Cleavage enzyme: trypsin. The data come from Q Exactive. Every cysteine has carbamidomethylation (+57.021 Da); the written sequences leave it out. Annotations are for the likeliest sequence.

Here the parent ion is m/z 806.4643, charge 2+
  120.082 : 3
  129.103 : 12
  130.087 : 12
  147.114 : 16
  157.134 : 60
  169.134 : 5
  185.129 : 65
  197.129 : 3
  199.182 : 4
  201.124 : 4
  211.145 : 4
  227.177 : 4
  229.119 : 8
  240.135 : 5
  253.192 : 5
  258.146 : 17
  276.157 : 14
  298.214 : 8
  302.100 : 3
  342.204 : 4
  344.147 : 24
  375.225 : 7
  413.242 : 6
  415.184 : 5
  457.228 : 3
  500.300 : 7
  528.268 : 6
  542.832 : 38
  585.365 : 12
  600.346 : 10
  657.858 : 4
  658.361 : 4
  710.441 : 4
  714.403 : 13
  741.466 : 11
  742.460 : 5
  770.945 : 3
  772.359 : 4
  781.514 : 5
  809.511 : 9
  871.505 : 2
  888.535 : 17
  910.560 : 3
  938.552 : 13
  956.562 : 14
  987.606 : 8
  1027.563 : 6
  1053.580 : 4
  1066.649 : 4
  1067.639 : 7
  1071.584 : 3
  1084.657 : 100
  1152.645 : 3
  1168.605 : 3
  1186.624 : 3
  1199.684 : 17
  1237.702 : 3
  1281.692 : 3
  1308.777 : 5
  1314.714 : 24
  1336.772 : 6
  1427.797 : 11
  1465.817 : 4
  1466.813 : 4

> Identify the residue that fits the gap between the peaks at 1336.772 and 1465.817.
Peak-to-peak difference 129.045; matches glutamate (E), residue mass 129.043.

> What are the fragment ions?
F immonium = 120.082 | y1-18 = 129.103 | y1-17 = 130.087 | y1 = 147.114 | a2 = 157.134 | int(PV-28) = 169.134 | b2 = 185.129 | int(PV) = 197.129 | int(LL-28) = 199.182 | int(LD-28) = 201.124 | int(PL) = 211.145 | int(LL) = 227.177 | int(LD) = 229.119 | y2-18 = 258.146 | y2 = 276.157 | b3 = 298.214 | int(LLD) = 342.204 | int(LDD) = 344.147 | y3 = 375.225 | b4 = 413.242 | int(PVFR) = 500.300 | b5 = 528.268 | y9(2+) = 542.832 | y5 = 585.365 | y10(2+) = 600.346 | y11(2+) = 657.858 | y11(2+) M+1 = 658.361 | int(PVFRPL) = 710.441 | y12(2+) = 714.403 | y6 = 741.466 | y13(2+) = 770.945 | y7-17 = 871.505 | y7 = 888.535 | y8 = 987.606 | b9 = 1027.563 | y9-18 = 1066.649 | y9-17 = 1067.639 | y9 = 1084.657 | y10 = 1199.684 | b11 = 1237.702 | a12 = 1308.777 | y11 = 1314.714 | b12 = 1336.772 | y12 = 1427.797 | b13 = 1465.817 | b13 M+1 = 1466.813

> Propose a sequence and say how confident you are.
ALLDDPVFRPLVEK [firm]

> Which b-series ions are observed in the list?
b2, b3, b4, b5, b9, b11, b12 and b13.